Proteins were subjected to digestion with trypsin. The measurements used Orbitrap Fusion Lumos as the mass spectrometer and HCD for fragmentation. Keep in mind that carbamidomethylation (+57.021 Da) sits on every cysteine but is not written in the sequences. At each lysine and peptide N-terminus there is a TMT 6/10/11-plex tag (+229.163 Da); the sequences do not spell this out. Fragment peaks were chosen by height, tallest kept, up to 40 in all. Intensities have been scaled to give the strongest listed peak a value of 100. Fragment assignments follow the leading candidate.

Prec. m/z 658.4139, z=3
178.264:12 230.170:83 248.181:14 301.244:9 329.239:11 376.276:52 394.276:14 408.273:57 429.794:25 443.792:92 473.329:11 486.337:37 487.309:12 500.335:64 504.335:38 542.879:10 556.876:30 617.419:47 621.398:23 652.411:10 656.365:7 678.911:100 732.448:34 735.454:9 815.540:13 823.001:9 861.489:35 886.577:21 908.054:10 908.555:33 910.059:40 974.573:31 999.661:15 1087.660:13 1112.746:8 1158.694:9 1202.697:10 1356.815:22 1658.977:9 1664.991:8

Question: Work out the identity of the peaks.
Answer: 376.276 (y1 +K), 504.335 (y2 +Q), 617.419 (y3 +L), 732.448 (y4 +D), 861.489 (y5 +E), 974.573 (y6 +L), 1087.660 (y7 +I), 1158.694 (y8 +A), 823.001 (y10^2+ +KE), 329.239 (b1 +V), 815.540 (b3 +KE), 408.273 (b3^2+), 886.577 (b4 +A), 443.792 (b4^2+), 999.661 (b5 +I), 500.335 (b5^2+), 1112.746 (b6 +L), 556.876 (b6^2+), 621.398 (b7^2+ +E), 1356.815 (b8 +D), 678.911 (b8^2+), 735.454 (b9^2+ +L), 487.309 (y2-17), 301.244 (a1), 652.411 (prec-18^3+), 230.170 (cleaved tag)

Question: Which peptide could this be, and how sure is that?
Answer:
* VKEAILEDLQK (confidence 0.99)

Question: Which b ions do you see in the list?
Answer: b1, b3, b4, b5, b6, b7, b8 and b9.

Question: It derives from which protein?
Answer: Long-chain-fatty-acid--CoA ligase (Acsl5, A0A8C2MK35), residues 615 to 625 (shared; other genes: 1).

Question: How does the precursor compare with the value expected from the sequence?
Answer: The calculated value is m/z 658.4132, and the resulting error is +1.1 ppm.